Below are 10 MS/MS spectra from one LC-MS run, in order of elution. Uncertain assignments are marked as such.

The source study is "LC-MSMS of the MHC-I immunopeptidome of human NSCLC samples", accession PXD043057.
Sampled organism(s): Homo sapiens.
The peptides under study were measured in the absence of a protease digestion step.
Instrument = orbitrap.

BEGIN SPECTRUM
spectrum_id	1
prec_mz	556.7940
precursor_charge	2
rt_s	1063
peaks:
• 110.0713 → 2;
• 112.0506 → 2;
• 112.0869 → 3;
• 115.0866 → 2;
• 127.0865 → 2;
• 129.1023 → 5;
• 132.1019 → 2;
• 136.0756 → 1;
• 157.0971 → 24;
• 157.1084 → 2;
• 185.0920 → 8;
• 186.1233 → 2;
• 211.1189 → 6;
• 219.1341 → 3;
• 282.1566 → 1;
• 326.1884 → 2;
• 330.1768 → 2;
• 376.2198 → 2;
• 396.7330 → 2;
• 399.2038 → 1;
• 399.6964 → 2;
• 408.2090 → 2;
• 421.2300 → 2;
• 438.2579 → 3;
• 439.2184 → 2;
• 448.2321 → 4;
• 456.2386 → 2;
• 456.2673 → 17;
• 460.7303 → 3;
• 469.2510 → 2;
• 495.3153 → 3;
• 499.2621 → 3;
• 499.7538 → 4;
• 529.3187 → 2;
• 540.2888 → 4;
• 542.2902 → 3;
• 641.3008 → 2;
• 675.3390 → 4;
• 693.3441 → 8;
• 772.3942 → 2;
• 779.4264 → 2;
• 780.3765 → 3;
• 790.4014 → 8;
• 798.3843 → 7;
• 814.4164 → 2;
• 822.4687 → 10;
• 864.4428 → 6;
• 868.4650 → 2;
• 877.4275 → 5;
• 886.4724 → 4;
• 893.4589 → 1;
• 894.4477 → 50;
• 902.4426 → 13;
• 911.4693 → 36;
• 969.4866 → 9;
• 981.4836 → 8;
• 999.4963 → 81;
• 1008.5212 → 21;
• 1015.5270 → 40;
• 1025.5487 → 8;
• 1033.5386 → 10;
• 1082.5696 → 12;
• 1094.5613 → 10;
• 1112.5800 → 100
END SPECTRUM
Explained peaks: 132.1019 (y1), 219.1341 (y2), 675.3390 (y6), 1025.5487 (y9), 185.0920 (b2), 326.1884 (b6++), 779.4264 (b7), 894.4477 (b8), 981.4836 (b9), 814.4164 (y7-NH3), 911.4693 (y8-NH3), 456.2386 (y8-NH3++), 1008.5212 (y9-NH3), 877.4275 (b8-NH3), 439.2184 (b8-NH3++), 157.0971 (a2), 1112.5800 (precursor), 112.0869 (imm(R-NH3))
Likeliest peptide: SPPRGRQDSL - 98%
Calculated mass: 1111.5734 Da; Species: Homo sapiens

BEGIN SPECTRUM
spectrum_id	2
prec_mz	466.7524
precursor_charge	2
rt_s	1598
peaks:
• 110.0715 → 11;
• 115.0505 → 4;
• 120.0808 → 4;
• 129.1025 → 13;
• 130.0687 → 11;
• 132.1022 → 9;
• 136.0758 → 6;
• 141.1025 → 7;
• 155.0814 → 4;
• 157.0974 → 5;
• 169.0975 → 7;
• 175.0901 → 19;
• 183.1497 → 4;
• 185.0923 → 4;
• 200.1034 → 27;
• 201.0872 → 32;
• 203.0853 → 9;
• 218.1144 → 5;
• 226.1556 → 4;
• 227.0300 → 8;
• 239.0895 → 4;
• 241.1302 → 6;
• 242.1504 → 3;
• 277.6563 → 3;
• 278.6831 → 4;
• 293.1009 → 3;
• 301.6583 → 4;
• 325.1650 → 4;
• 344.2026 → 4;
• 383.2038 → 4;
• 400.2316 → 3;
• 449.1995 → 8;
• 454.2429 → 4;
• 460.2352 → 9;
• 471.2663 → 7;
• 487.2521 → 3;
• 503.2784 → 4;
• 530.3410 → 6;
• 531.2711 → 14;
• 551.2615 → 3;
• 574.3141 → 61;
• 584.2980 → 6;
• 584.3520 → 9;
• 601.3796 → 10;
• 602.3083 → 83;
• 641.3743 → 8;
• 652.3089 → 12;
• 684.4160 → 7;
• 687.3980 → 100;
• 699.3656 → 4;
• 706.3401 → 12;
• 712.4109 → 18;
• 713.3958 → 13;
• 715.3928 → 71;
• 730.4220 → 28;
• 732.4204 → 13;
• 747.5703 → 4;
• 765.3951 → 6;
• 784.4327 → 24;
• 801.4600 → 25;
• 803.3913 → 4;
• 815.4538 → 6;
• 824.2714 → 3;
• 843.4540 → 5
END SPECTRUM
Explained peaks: 218.1144 (y2), 730.4220 (y7), 801.4600 (y8), 203.0853 (b2), 460.2352 (b4), 531.2711 (b5), 602.3083 (b6), 301.6583 (b6++), 715.3928 (b7), 843.4540 (b8), 200.1034 (y2-H2O), 201.0872 (y2-NH3), 712.4109 (y7-H2O), 713.3958 (y7-NH3), 784.4327 (y8-NH3), 584.2980 (b6-H2O), 175.0901 (a2), 503.2784 (a5), 574.3141 (a6), 687.3980 (a7), 815.4538 (a8), 242.1504 (internal-LQ), 400.2316 (internal-ATRA)
Likeliest peptide: MATRAALQA - 98%
Calculated mass: 931.4909 Da; Species: Homo sapiens

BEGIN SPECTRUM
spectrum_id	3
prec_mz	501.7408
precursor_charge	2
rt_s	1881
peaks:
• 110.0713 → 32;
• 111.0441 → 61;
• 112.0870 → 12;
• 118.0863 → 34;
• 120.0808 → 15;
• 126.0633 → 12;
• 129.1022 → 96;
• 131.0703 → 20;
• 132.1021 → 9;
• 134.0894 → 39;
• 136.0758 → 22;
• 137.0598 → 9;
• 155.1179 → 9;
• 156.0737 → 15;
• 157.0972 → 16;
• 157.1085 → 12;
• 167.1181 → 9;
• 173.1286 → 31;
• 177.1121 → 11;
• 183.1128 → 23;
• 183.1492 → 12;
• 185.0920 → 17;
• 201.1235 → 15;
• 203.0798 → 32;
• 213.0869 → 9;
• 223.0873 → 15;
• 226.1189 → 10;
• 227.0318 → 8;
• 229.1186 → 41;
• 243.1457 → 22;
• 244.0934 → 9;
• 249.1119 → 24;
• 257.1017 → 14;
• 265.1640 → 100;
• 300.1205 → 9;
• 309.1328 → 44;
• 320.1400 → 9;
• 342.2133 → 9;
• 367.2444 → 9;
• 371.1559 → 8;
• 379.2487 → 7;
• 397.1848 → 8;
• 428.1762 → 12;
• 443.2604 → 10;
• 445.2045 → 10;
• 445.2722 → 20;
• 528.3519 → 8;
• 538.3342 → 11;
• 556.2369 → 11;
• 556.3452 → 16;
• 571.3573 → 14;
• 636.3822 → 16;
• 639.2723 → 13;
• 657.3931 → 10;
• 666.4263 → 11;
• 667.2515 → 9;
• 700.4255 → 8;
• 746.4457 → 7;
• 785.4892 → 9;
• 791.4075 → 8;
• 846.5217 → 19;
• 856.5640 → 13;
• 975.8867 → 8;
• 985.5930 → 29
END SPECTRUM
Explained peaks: 118.0863 (y1), 185.0920 (b2), 300.1205 (b3), 371.1559 (b4), 428.1762 (b5), 556.2369 (b6), 229.1186 (y2-H2O), 639.2723 (b7-H2O), 157.0972 (a2)
Likeliest peptide: SPDAGQTVEV - 90%
Calculated mass: 1001.4666 Da; Species: Homo sapiens

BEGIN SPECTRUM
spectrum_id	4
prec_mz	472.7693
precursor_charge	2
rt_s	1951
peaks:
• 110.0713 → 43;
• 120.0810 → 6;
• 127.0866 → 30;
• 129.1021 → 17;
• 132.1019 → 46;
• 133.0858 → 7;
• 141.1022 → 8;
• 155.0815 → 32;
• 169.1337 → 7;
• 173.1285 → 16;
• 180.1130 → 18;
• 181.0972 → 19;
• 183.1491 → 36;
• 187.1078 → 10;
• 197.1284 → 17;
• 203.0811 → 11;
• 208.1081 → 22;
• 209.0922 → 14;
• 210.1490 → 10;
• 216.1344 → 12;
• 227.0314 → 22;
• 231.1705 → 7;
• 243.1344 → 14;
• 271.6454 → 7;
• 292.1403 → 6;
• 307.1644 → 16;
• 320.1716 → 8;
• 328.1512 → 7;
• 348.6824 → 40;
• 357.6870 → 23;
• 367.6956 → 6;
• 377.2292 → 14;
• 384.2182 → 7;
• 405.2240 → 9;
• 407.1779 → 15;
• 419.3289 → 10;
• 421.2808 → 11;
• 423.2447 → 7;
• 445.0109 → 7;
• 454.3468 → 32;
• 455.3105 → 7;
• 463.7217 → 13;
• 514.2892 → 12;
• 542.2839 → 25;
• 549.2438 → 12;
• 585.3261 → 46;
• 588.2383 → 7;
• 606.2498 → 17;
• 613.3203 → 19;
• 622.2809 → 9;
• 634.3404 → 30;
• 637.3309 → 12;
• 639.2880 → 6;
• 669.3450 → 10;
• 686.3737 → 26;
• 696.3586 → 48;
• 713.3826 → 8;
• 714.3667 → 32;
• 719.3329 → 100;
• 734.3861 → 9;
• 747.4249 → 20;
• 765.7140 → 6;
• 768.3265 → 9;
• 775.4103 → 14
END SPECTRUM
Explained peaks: 132.1019 (y1), 231.1705 (y2), 155.0815 (b2), 405.2240 (b4), 542.2839 (b5), 271.6454 (b5++), 613.3203 (b6), 307.1644 (b6++), 714.3667 (b7), 357.6870 (b7++), 696.3586 (b7-H2O), 348.6824 (b7-H2O++), 127.0866 (a2), 377.2292 (a4), 514.2892 (a5), 585.3261 (a6), 686.3737 (a7), 110.0713 (imm(H))
Likeliest peptide: GPLHHATVL - 90%
Calculated mass: 943.5240 Da; Species: Homo sapiens

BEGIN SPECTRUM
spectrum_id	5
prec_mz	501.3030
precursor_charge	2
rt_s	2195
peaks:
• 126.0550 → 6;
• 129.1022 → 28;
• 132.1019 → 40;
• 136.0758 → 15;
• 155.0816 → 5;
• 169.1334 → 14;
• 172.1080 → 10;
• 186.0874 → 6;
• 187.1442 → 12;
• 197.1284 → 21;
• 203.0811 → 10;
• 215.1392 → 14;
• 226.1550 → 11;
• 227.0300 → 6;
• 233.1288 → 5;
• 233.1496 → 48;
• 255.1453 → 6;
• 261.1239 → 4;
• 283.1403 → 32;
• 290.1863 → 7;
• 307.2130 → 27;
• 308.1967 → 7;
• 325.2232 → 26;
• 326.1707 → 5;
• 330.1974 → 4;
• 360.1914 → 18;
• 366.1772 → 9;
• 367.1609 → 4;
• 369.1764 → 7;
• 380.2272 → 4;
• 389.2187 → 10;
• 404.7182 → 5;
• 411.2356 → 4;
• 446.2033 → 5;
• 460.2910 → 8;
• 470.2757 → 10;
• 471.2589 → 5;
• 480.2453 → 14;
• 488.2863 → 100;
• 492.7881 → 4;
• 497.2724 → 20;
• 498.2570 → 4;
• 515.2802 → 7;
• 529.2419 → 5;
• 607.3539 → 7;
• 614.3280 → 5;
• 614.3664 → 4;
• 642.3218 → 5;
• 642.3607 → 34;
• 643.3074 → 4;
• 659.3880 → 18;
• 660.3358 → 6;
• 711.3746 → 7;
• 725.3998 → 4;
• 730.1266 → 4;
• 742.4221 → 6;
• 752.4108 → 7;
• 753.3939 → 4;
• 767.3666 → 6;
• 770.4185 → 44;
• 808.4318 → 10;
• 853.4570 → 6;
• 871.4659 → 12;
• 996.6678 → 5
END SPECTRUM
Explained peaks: 132.1019 (y1), 233.1496 (y2), 226.1550 (b2), 325.2232 (b3), 215.1392 (y2-H2O), 307.2130 (b3-H2O), 308.1967 (b3-NH3), 492.7881 (precursor-NH3++)
Likeliest peptide: KPVQTSKTL - 40%
Probably mixed in: KPVYPGQTL, 2+, precursor 501.78. Ions: 488.2863 (b4), 515.2802 (y5), 642.3607 (b6), 770.4185 (b7), 871.4659 (b8)

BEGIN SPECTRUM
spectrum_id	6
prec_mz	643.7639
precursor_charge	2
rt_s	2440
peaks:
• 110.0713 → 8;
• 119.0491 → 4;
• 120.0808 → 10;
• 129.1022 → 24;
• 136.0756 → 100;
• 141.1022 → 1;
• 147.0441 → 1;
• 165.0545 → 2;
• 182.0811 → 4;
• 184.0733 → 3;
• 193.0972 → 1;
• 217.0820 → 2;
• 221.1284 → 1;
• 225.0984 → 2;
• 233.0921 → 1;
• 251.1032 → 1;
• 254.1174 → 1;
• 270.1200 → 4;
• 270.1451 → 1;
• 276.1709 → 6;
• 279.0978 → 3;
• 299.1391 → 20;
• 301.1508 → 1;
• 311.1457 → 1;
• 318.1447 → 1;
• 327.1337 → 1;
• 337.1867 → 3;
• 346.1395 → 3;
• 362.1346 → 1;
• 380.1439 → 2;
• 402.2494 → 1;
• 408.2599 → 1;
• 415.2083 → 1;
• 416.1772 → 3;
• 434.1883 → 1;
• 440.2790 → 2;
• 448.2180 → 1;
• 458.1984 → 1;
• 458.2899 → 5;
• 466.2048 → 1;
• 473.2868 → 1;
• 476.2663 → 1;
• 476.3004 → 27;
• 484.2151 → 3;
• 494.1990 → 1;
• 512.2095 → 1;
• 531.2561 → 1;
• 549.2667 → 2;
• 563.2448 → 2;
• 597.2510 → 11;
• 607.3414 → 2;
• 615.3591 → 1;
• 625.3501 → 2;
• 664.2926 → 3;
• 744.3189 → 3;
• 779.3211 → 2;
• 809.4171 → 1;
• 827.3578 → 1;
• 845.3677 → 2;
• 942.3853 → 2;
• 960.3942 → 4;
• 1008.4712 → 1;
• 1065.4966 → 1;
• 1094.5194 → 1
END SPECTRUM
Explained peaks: 182.0811 (y1), 597.2510 (y5), 744.3189 (y6), 845.3677 (y7), 960.3942 (y8), 327.1337 (b2), 279.0978 (y2-H2O), 827.3578 (y7-H2O), 942.3853 (y8-H2O), 299.1391 (a2), 217.0820 (internal-DT), 276.1709 (internal-FK), 301.1508 (internal-KGD), 362.1346 (internal-YDT-H2O), 380.1439 (internal-YDT), 416.1772 (internal-KGDD), 448.2180 (internal-FKGD), 120.0808 (imm(F)), 136.0756 (imm(Y))
Likeliest peptide: YYDTFKGDDY - 95%
Calculated mass: 1285.5139 Da; Species: Homo sapiens

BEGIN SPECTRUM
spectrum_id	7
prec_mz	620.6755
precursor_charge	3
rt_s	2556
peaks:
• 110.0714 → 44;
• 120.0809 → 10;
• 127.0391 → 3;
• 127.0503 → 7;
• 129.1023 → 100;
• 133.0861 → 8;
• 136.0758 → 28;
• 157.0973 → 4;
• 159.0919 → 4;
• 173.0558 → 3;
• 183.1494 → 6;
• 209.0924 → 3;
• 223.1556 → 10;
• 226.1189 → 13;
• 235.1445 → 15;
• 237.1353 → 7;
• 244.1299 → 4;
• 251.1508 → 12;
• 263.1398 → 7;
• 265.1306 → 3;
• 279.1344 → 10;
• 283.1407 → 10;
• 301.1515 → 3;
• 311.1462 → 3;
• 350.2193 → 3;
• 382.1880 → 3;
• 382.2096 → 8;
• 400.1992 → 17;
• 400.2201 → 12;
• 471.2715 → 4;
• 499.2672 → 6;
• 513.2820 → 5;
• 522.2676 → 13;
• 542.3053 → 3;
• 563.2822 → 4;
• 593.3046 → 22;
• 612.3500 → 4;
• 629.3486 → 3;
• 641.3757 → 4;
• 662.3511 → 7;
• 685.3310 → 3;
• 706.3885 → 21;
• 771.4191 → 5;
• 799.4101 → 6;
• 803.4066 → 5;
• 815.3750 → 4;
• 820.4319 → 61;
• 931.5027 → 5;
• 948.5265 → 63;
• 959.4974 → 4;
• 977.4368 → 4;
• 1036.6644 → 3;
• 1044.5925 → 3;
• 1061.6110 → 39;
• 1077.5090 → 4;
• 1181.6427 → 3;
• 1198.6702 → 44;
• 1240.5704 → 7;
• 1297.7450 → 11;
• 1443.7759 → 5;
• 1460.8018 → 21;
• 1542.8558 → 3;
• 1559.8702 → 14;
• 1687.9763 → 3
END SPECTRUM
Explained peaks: no assignments
Likeliest peptide: unidentified

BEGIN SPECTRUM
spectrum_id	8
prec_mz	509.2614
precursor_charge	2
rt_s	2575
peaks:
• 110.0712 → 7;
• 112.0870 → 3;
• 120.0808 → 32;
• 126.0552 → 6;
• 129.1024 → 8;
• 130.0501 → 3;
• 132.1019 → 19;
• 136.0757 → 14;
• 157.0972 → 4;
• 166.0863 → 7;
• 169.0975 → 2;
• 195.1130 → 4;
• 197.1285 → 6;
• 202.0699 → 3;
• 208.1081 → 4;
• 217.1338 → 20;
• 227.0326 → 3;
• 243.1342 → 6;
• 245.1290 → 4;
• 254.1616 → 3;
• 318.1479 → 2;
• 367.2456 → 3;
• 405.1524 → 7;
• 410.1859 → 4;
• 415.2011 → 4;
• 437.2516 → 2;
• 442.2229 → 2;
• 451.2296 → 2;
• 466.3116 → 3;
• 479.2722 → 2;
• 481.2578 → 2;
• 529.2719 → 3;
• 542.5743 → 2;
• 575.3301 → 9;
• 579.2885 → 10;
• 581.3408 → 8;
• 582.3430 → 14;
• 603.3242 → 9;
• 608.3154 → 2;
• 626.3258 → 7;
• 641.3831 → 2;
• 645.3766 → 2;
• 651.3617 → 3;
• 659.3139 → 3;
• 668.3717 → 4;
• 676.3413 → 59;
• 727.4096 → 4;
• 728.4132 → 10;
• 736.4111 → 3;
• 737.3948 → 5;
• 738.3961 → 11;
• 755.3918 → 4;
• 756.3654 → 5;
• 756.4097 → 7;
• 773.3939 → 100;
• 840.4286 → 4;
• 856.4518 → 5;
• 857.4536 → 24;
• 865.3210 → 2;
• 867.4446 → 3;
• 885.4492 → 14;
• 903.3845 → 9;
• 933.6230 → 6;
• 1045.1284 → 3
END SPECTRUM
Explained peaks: 166.0863 (y1), 451.2296 (y3), 579.2885 (y5), 676.3413 (y6), 773.3939 (y7), 245.1290 (b2), 659.3139 (y6-NH3), 756.3654 (y7-NH3), 217.1338 (a2), 169.0975 (internal-PA), 195.1130 (internal-PP), 479.2722 (internal-PPAGR), 608.3154 (internal-PPAGRE), 112.0870 (imm(R-NH3)), 120.0808 (imm(F))
Likeliest peptide: FPPPAGREF - 95%
Calculated mass: 1016.5080 Da; Species: Homo sapiens
Probably mixed in: RPLVDSSEL, 2+, precursor 508.27. Ions: 132.1019 (y1), 254.1616 (b2), 367.2456 (b3), 466.3116 (b4), 581.3408 (b5), 668.3717 (b6)

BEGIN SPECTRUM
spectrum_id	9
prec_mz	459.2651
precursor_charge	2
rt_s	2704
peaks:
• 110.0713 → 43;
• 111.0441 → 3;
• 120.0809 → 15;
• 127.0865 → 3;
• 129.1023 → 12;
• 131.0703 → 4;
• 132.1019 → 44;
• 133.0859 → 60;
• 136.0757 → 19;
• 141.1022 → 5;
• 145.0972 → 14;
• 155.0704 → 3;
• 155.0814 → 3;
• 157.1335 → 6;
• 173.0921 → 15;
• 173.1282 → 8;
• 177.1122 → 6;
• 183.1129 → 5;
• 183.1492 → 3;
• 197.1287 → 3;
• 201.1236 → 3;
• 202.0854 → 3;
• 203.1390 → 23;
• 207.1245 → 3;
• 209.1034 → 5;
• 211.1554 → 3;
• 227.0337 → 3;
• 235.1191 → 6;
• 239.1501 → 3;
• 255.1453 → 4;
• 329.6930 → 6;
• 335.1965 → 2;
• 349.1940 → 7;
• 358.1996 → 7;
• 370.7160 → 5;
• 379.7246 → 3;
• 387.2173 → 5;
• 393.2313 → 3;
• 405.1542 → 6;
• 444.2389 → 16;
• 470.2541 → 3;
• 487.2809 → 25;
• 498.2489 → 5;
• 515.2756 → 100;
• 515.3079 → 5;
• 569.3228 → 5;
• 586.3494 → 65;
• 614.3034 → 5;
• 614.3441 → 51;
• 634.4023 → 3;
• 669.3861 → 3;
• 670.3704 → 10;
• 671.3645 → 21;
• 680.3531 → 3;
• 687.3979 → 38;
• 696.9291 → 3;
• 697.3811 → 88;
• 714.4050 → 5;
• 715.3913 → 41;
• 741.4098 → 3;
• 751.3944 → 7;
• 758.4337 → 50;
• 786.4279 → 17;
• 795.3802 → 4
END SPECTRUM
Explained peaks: 132.1019 (y1), 203.1390 (y2), 387.2173 (b3), 444.2389 (b4), 515.2756 (b5), 614.3441 (b6), 715.3913 (b7), 358.1996 (b7++), 786.4279 (b8), 239.1501 (b2-NH3), 498.2489 (b5-NH3), 697.3811 (b7-H2O), 349.1940 (b7-H2O++), 487.2809 (a5), 586.3494 (a6), 687.3979 (a7), 758.4337 (a8), 145.0972 (internal-TA-CO), 155.0814 (internal-TA-H2O), 173.0921 (internal-TA), 173.1282 (internal-VT-CO), 183.1129 (internal-VT-H2O), 201.1236 (internal-VT)
Likeliest peptide: RVMGAVTAL - 95%
Calculated mass: 916.5164 Da; Species: Homo sapiens

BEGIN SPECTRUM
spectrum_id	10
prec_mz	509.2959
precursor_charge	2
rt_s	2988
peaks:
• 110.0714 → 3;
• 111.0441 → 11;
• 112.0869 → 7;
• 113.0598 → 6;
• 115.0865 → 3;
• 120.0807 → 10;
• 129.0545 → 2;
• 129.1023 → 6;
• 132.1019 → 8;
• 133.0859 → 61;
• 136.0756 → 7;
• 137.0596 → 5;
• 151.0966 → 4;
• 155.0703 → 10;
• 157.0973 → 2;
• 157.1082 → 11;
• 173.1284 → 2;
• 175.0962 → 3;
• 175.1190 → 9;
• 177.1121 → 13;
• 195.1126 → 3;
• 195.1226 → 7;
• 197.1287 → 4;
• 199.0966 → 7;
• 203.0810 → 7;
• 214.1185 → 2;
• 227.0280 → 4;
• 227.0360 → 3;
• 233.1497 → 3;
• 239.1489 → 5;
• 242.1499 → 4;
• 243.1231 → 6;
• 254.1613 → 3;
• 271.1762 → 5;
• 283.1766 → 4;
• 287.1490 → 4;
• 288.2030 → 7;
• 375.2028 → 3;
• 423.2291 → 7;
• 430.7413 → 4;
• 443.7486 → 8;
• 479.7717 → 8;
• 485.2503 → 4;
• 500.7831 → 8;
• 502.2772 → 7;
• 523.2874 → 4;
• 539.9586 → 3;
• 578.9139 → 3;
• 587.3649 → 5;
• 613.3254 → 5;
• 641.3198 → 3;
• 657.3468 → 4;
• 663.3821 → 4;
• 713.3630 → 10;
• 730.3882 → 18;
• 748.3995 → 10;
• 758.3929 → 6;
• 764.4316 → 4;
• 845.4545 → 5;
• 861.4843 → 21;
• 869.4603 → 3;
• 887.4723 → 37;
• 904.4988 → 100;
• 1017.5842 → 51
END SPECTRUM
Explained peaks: 132.1019 (y1), 288.2030 (y2), 663.3821 (y5), 764.4316 (y6), 861.4843 (y7), 254.1613 (b2), 502.2772 (b4), 730.3882 (b6), 443.7486 (b7++), 271.1762 (y2-NH3), 485.2503 (b4-NH3), 713.3630 (b6-NH3), 869.4603 (b7-NH3), 500.7831 (precursor-NH3++), 1017.5842 (precursor), 112.0869 (imm(R-NH3)), 120.0807 (imm(F))
Likeliest peptide: RPTFIDRL - 98%
Calculated mass: 1016.5767 Da; Species: Homo sapiens